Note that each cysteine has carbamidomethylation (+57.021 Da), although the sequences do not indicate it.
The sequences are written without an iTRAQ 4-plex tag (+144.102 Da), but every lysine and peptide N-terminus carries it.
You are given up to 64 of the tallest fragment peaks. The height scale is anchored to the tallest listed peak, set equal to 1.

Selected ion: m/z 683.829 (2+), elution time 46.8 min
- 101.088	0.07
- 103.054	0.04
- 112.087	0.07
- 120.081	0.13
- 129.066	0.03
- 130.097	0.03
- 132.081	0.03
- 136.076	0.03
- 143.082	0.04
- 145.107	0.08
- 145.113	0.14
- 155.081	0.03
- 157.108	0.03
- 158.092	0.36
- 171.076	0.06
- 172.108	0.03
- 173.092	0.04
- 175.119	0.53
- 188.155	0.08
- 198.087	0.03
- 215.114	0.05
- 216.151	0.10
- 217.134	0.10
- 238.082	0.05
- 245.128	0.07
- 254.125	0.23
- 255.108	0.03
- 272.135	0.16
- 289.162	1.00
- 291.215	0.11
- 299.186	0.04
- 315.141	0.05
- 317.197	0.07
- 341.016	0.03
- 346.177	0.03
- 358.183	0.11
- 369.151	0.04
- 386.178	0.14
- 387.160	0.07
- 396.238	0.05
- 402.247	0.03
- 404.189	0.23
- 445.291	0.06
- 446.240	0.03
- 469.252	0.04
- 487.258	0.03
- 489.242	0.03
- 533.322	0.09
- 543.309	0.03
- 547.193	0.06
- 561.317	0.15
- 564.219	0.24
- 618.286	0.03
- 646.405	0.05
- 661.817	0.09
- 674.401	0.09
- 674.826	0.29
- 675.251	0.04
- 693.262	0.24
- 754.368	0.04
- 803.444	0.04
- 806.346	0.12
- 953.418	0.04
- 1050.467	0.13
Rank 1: ATPFIECN(deam)GGR
Chance of being right: 99%
Monoisotopic mass: 1365.6469 Da; Backbone bonds with an ion: 8 of 10; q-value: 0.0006; Protein: Collagen alpha-2(IV) chain (COL4A2, P08572); Taxon: Homo sapiens
Annotated peaks:
112.087  imm. R-17
120.081  imm. F
145.107  tag ion
157.108  y1-18
158.092  y1-17
175.119  y1
215.114  y2-17
217.134  int. PF-28
245.128  int. PF
272.135  y3-17
289.162  y3
299.186  b2-18
317.197  b2
346.177  int. TPF
386.178  y4-18
387.160  y4-17
396.238  b3-18
404.189  y4
487.258  int. PFIE
533.322  a4
543.309  b4-18
547.193  y5-17
561.317  b4
564.219  y5
646.405  a5
674.401  b5
674.826  prec-18^2+
675.251  y6-18
693.262  y6
803.444  b6
806.346  y7
953.418  y8
1050.467  y9

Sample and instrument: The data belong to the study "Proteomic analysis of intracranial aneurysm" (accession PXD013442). Species of origin: Homo sapiens. The sample: material: brain vessel tissue; groups in itraq mix: control and three intracranial aneurysm subgroups (pooled). For digestion, trypsin was used. Instrument: LTQ Orbitrap; fragmentation: HCD.